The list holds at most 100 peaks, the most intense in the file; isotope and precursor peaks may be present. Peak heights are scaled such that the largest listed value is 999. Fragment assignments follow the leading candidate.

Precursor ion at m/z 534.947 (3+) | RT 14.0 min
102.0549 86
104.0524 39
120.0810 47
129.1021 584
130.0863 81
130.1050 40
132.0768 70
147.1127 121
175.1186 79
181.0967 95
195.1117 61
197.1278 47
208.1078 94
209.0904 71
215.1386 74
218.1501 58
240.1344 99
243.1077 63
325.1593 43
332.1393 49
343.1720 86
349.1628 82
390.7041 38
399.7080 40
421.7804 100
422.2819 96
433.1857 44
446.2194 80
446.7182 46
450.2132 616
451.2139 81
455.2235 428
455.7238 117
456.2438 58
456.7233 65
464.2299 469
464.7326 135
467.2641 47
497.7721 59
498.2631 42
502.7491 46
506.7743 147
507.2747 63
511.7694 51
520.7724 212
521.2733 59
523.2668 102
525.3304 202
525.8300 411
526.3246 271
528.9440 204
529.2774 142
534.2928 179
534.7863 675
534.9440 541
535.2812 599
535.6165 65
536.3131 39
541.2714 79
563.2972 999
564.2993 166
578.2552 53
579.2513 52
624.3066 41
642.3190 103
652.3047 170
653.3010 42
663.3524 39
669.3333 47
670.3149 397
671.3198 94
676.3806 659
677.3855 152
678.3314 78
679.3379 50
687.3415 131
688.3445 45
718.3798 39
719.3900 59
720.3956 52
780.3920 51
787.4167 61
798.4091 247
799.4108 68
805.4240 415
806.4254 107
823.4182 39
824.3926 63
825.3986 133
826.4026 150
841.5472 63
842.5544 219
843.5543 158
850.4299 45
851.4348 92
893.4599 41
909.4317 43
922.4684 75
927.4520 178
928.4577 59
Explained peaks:
y1: 175.1186
y2: 349.1628
y3: 450.2132
y4: 563.2972
y5: 676.3806
y6: 805.4240
y7²⁺: 467.2641
b3: 343.1720
b5: 541.2714
b6: 670.3149
b7: 798.4091
b7²⁺: 399.7080
b8: 927.4520
b8²⁺: 464.2299
b9²⁺: 520.7724
y2-NH3: 332.1393
y3-NH3: 433.1857
y6-H2O: 787.4167
b3-H2O: 325.1593
b5-H2O: 523.2668
b6-H2O: 652.3047
b7-H2O: 780.3920
b7-H2O²⁺: 390.7041
b8-H2O: 909.4317
b8-H2O²⁺: 455.2235
b9-H2O²⁺: 511.7694
a1: 102.0549
a6: 642.3190
parent-H2O³⁺: 528.9440
parent³⁺: 534.9440
internal LT-H2O: 197.1278
internal LT: 215.1386
internal PTEK: 456.2438
y3 M+1: 451.2139
b8-H2O²⁺ M+1: 455.7238
b8²⁺ M+1: 464.7326
b9²⁺ M+1: 521.2733
parent-H2O³⁺ M+1: 529.2774
parent³⁺ M+1: 535.2812
parent³⁺ M+2: 535.6165
y4 M+1: 564.2993
b6 M+1: 671.3198
y5 M+1: 677.3855
b7 M+1: 799.4108
y6 M+1: 806.4254
b8 M+1: 928.4577
Peptide matches: {"EGRPTEKEILTC[Propionamide]R": "fair, 75%"}
Precursor neutral mass: 1601.819 Da

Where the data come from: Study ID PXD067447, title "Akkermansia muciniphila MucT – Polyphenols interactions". The sample comes from Akkermansia muciniphila ATCC BAA-835. Recorded for this sample: strain: MucT (ATCC BAA-835); material: cells; medium: basal medium; treatment: vehicle control; time: 21 h. Digested with trypsin. Acquired on Orbitrap Exploris 480 with HCD.